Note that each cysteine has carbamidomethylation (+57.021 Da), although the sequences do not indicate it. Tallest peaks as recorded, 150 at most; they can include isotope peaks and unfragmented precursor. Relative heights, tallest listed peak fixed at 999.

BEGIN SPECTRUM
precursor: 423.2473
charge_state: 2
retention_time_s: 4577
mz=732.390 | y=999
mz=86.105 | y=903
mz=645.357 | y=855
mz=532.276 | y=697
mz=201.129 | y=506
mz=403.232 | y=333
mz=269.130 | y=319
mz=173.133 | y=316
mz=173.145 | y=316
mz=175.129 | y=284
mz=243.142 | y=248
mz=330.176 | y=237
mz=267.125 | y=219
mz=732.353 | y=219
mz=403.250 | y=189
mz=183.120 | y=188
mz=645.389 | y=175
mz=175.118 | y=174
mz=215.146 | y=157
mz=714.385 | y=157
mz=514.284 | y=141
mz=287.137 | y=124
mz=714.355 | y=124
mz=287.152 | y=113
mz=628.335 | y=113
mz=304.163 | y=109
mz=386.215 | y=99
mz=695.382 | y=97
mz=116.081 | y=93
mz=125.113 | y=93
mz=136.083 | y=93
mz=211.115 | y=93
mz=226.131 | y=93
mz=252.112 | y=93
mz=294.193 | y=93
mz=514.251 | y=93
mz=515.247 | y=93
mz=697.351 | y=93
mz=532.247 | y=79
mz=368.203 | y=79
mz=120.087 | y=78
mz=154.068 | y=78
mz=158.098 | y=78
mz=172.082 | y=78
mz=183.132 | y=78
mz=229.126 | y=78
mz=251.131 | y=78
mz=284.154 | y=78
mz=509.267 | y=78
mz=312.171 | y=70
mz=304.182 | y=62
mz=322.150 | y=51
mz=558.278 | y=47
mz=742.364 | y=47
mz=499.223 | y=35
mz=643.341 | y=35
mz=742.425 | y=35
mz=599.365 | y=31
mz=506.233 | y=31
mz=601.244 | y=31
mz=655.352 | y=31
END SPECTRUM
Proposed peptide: LSLEVER [very high, 98%]
Calculated mass: 844.4654 Da | Intensity explained: 34% | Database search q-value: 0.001
Peak identities: 175.118 y1 | 287.137 y2-NH3 | 304.163 y2 | 403.232 y3 | 515.247 y4-NH3 | 532.276 y4 | 628.335 y5-NH3 | 645.357 y5 | 714.385 y6-H2O | 732.390 y6

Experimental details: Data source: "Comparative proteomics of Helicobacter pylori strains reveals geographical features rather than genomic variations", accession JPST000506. The protease used was trypsin.